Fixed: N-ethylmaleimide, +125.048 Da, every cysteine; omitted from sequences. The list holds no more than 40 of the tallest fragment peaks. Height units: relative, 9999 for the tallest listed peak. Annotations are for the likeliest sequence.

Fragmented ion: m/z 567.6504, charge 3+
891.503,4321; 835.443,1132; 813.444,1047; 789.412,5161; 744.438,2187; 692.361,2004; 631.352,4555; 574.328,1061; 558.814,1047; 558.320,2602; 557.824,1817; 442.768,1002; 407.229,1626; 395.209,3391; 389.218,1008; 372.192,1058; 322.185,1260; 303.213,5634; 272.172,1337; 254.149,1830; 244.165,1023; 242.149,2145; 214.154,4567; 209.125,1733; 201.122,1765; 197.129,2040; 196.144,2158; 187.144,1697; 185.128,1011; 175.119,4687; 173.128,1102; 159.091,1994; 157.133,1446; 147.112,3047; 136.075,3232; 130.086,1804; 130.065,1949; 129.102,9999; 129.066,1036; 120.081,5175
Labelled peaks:
b2++: 129.102
y1-NH3+: 130.086
imm. Y: 136.075
y1+: 147.112
imm. W: 159.091
y7++: 395.209
y3+: 407.229
y6+: 692.361
y7+: 789.412
Peptide: KKIQEWVPPSTPYK (90%)
PTMs: none
Chemical formula: C81H125N19O21
Intensity explained: 33%
Order taken from the database: I3-V7, P9-T11, P12-Y13
Further peaks fit a co-eluting peptide: QIFLGGVDKR (2+, m/z 566.83): y1+ 175.119, b2+ 242.149, y2+ 303.213, b3+ 389.218, y5+ 574.328, y6+ 631.352, y7+ 744.438, y8+ 891.503

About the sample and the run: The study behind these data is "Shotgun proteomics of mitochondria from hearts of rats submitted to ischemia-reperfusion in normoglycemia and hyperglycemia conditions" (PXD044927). Sample from Rattus norvegicus. Experimental condition: material: cardiac mitochondria; treatment: ex vivo ischemia-reperfusion; medium: hyperglycemic Krebs-Henseleit buffer. Digestion enzyme: trypsin. Spectra from Q Exactive HF.